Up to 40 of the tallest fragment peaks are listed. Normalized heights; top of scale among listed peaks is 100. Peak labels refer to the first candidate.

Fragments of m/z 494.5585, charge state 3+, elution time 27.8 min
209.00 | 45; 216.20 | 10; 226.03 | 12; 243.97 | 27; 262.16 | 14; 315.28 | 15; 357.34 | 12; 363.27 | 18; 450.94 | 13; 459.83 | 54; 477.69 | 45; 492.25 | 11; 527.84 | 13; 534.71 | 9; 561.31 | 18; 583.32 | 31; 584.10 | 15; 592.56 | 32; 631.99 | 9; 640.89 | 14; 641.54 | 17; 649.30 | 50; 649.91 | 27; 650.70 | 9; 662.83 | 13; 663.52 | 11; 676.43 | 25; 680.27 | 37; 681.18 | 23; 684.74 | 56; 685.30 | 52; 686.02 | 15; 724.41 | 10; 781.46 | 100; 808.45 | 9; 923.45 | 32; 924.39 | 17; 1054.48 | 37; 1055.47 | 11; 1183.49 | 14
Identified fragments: 262.16 -> y2, 363.27 -> y3, 492.25 -> y4, 680.27 -> y6, 808.45 -> y7, 923.45 -> y8, 1054.48 -> y9, 527.84 -> y9++, 1183.49 -> y10, 592.56 -> y10++, 649.30 -> y11++, 684.74 -> y12++, 583.32 -> y10-H2O++, 924.39 -> y8 13C, 1055.47 -> y9 13C
Top candidate: IANEMDKGMETDK (0.99)
Elemental formula: C59H100N16O24S2
Intensity explained: 39%
Precursor neutral mass: 1480.654 Da

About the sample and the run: Species sampled: Arabidopsis thaliana. Conditions of this sample: genotype: DCS5 overexpression (YFP tag); treatment: immunoprecipitation bait DCS5 (YFP tag). Proteins were proteolysed with trypsin. The instrument in this experiment was Orbitrap Fusion; ions were fragmented by HCD. MS2 resolution: low (0.5 m/z tolerance).